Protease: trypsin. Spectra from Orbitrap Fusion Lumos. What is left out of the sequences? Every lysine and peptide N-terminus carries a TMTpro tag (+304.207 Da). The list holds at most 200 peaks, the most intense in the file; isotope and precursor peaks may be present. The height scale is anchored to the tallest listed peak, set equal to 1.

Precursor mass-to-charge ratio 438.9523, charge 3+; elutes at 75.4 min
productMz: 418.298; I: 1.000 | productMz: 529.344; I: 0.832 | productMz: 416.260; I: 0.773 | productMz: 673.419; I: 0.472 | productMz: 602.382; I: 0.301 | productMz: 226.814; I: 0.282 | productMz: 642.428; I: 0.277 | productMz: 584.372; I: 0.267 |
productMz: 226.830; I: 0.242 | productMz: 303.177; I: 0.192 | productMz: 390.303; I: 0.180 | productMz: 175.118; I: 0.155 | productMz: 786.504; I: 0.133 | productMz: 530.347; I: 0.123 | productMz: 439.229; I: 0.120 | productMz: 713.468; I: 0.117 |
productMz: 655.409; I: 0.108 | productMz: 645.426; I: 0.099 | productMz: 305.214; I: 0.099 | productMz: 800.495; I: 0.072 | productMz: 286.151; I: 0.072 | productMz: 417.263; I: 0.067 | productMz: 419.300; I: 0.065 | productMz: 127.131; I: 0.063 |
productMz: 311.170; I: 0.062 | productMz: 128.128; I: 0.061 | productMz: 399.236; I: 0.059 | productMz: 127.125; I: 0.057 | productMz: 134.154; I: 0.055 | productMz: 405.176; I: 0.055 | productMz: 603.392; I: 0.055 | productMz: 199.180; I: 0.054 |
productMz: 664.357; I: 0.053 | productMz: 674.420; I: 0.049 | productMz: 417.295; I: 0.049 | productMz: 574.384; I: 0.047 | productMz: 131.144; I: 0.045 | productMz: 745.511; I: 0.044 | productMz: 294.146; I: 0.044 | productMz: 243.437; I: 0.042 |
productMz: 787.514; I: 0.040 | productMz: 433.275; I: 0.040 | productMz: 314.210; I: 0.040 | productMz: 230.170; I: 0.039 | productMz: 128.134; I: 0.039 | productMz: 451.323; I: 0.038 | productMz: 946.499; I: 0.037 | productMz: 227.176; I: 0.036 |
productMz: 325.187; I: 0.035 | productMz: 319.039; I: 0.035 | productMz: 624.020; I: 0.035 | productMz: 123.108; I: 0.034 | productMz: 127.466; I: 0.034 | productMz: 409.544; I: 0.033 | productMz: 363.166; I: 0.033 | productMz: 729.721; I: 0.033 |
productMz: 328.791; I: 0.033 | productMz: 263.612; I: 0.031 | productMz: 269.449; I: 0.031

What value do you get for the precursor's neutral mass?
Evaluating 3 × (m/z − 1.00728) gives 1313.835 Da.

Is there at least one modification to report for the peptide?
The answer is no.

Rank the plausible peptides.
LPSAIILQR
Probability correct: 0.99

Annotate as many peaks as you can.
175.118 y1 +R, 303.177 y2 +Q, 416.260 y3 +L, 529.344 y4 +I, 642.428 y5 +I, 713.468 y6 +A, 800.495 y7 +S, 418.298 b1 +L, 602.382 b3 +PS, 673.419 b4 +A, 786.504 b5 +I, 286.151 y2-NH3, 399.236 y3-NH3, 584.372 b3-H2O, 655.409 b4-H2O, 390.303 a1, 574.384 a3, 645.426 a4, 433.275 parent-NH3³⁺, 199.180 int II-CO, 227.176 int II, 305.214 intact tag, 127.125 tag reporter, 127.131 tag reporter, 128.128 tag reporter, 128.134 tag reporter, 131.144 tag reporter, 134.154 tag reporter, 417.263 y3 M+1, 419.300 b1 M+1, 530.347 y4 M+1, 674.420 b4 M+1, 787.514 b5 M+1

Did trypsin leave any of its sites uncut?
The peptide contains none.